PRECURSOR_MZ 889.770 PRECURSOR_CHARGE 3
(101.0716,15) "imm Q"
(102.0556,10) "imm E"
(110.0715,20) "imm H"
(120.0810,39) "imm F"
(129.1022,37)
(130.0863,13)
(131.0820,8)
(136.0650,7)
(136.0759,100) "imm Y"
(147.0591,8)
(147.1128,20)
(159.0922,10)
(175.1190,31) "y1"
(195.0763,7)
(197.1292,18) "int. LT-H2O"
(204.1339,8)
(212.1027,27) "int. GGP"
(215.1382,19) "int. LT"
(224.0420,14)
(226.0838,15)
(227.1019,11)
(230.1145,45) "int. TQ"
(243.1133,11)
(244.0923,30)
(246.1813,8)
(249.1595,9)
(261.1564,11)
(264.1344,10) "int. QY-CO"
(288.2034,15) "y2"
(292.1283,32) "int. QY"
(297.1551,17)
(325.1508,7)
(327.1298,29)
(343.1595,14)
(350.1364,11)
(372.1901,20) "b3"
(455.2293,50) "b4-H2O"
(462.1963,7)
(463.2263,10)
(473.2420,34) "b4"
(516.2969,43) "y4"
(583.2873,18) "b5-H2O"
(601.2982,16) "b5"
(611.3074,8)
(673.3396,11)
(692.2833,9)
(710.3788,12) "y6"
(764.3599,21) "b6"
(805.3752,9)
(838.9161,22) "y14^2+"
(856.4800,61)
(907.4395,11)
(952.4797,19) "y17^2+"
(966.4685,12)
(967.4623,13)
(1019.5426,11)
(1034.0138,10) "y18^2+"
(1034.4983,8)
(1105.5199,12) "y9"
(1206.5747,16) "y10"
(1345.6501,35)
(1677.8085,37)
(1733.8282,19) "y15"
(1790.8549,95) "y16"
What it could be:
#1 (pyro)-QFLTQYLGGPPLYTEEHGHPMLR 99%
Calculated monoisotopic mass: 2666.2951 Da; Bonds covered: 13 of 22; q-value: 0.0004; Organism: Bacillus subtilis; Precursor neutral mass: 2666.288 Da; Stretches of unproven order: Q1-L3, P10-Y13, E15-H17, G18-H19, P20-M21

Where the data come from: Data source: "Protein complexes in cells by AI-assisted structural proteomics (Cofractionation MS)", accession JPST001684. Taxonomy: Bacillus subtilis subsp. subtilis str. 168. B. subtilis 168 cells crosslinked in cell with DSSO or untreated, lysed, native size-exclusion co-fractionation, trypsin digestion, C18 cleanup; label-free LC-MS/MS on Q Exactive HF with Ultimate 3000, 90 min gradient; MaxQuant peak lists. Recorded for this sample: strain: 168. Digestion: trypsin.